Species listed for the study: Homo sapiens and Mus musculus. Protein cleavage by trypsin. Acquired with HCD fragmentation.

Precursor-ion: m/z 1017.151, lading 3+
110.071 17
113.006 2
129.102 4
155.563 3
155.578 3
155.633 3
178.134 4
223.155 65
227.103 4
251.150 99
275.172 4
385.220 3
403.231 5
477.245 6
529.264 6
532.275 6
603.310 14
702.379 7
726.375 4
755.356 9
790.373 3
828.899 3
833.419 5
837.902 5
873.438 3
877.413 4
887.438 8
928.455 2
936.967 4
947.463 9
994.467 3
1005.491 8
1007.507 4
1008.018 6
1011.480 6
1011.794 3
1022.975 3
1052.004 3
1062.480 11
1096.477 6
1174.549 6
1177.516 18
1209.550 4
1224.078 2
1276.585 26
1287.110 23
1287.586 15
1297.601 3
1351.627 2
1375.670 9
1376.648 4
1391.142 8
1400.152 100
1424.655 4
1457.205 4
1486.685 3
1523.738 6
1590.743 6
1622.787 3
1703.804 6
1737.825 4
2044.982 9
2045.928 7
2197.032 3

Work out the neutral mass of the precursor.
It comes to 3048.431 Da, via (m/z − 1.00728) × 3.

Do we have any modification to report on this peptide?
No modification to report.

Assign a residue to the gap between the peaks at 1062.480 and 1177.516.
Here the gap is 115.036, a match for aspartate (D) with its residue mass of 115.027.

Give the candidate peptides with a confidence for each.
1) HLPEPESSKPEDLSQVVDDNMVAEQQK (prob. 99%)

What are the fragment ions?
275.172	y2
403.231	y3
532.275	y4
603.310	y5
702.379	y6
833.419	y7
947.463	y8
1062.480	y9
1177.516	y10
1276.585	y11
1375.670	y12
1590.743	y14
1022.975	y18 2+
1287.110	y23 2+
1351.627	y24 2+
1400.152	y25 2+
251.150	b2
477.245	b4
790.373	b7
877.413	b8
1005.491	b9
837.902	b15 2+
887.438	b16 2+
936.967	b17 2+
1052.004	b19 2+
1174.549	b21 2+
1224.078	b22 2+
129.102	y1-H2O
385.220	y3-H2O
1486.685	y13-NH3
1391.142	y25-H2O 2+
828.899	b15-H2O 2+
928.455	b17-NH3 2+
223.155	a2
1011.480	precursor-NH3 3+
227.103	internal-PE
529.264	internal-PESSK
110.071	imm H

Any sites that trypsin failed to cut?
It has none.